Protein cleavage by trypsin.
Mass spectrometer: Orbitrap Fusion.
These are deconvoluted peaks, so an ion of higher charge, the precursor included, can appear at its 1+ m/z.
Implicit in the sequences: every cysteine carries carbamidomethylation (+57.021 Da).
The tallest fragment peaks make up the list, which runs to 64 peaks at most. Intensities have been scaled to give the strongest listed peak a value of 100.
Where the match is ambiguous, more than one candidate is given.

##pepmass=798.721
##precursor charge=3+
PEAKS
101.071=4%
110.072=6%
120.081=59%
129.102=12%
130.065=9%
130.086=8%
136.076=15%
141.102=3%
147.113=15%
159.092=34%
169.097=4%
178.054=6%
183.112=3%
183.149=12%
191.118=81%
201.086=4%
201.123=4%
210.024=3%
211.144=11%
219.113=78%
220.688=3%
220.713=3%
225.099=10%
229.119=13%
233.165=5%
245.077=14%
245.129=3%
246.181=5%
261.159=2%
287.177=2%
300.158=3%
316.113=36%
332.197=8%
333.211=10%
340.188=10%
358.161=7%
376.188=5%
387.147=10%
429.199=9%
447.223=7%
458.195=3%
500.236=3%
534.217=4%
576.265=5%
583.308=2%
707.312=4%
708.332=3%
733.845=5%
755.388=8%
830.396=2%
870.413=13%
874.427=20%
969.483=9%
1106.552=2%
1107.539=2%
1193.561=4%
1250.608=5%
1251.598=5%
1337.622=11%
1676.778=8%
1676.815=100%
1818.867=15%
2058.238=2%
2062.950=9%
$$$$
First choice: AFLDEAAPLESGSHVDATSYSVK
Posterior probability: 99%
Molecular formula: C105H160N26O38
Monoisotopic mass: 2393.1387 Da
Matched intensity: 86%
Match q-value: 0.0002
Measured neutral mass: 2393.141 Da
Marked peaks: 110.07 is H immonium, 120.08 is F immonium, 129.10 is y1-18, 130.09 is y1-17, 136.08 is Y immonium, 141.10 is AP-28 internal, 147.11 is y1, 169.10 is AP internal, 183.15 is PL-28 internal, 191.12 is a2, 201.09 is EA internal, 201.12 is LD-28 internal, 211.14 is PL internal, 219.11 is b2, 225.10 is SH internal, 229.12 is LD internal, 233.17 is FL-28 internal, 245.08 is DE internal, 246.18 is y2, 261.16 is FL internal, 316.11 is DEA internal, 332.20 is b3, 333.21 is y3, 340.19 is PLE internal, 358.16 is LDE internal, 376.19 is FLD internal, 387.15 is DEAA internal, 429.20 is LDEA internal, 447.22 is b4, 576.27 is b5, 583.31 is y5, 733.85 is y14^2, 755.39 is y7, 830.40 is y16-17^2, 870.41 is y8, 874.43 is y17^2, 969.48 is y9, 1106.55 is y10, 1193.56 is y11, 1250.61 is y12, 1337.62 is y13, 1676.82 is y16, 1818.87 is y18, 2062.95 is y20